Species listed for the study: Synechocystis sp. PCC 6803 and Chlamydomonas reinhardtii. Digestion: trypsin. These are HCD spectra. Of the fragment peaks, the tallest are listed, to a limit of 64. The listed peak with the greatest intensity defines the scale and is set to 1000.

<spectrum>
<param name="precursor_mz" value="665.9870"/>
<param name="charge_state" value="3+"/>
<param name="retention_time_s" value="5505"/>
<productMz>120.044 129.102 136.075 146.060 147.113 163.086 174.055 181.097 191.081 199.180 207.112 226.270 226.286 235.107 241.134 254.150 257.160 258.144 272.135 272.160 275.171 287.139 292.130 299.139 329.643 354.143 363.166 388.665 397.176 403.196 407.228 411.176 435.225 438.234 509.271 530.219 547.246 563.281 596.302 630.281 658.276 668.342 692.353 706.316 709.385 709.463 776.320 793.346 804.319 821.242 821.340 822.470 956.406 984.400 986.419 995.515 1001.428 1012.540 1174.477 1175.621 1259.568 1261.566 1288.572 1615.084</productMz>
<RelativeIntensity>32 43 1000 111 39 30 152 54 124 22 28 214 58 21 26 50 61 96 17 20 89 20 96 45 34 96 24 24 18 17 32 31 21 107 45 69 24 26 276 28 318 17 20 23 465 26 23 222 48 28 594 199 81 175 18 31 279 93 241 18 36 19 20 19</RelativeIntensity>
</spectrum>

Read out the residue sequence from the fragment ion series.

The precursor at m/z 665.9870, charge 3+, has a neutral mass of 1994.939 Da.

y ladder from the C-terminus, baseline water + proton = 19.018:
y1 147.113: +128.095 = K
y2 275.171: +128.058 = Q
y3 438.234: +163.063 = Y
y4 509.271: +71.037 = A
y5 596.302: +87.031 = S
y6 709.385: +113.083 = L/I
y7 822.470: +113.085 = L/I
y8 1012.540: +190.070 = W(+3.99)
Interval from the last y ion to the full peptide (MH+): 983.41 = a gap of unknown composition

b series, N-terminal end first, starting from the mass of a proton (1.007):
b2 272.135: +271.128 = a gap that may be D + R (this step gives no order)
b4 530.219: +258.084 = possibly E + E
b5 658.276: +128.057 = Q
b6 821.340: +163.064 = Y
b7 984.400: +163.060 = Y
b8 1174.477: +190.077 = W(+3.99)

That gives [gap 271.128][gap 258.084]QYYW[+3.9949]LLSAYQK; these steps do not settle the rest. L stands for leucine or isoleucine, which have the same mass.

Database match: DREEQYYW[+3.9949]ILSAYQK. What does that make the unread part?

- DR: calculated 271.128, observed 271.128
- EE: calculated 258.085, observed 258.084
Whole peptide: calculated 1994.937 Da, measured 1994.939.

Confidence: 90%
Peak assignments: y1-H2O at 129.102 | imm Y at 136.075 | y1 at 147.113 | internal-AY-CO at 207.112 | internal-AY at 235.107 | internal-LSA-H2O at 254.150 | y2-H2O at 257.160 | y2-NH3 at 258.144 | b2 at 272.135 | internal-LSA at 272.160 | y2 at 275.171 | internal-QY at 292.130 | b5^2+ at 329.643 | internal-YW[+3.9949] at 354.143 | internal-AYQ at 363.166 | b6^2+ at 411.176 | internal-LSAY at 435.225 | y3 at 438.234 | y4 at 509.271 | b4 at 530.219 | y5 at 596.302 | a5 at 630.281 | b5 at 658.276 | y6-NH3 at 692.353 | y6 at 709.385 | a6 at 793.346 | b6-NH3 at 804.319 | b6 at 821.340 | y7 at 822.470 | a7 at 956.406 | b7 at 984.400 | y8-NH3 at 995.515 | y8 at 1012.540 | b8 at 1174.477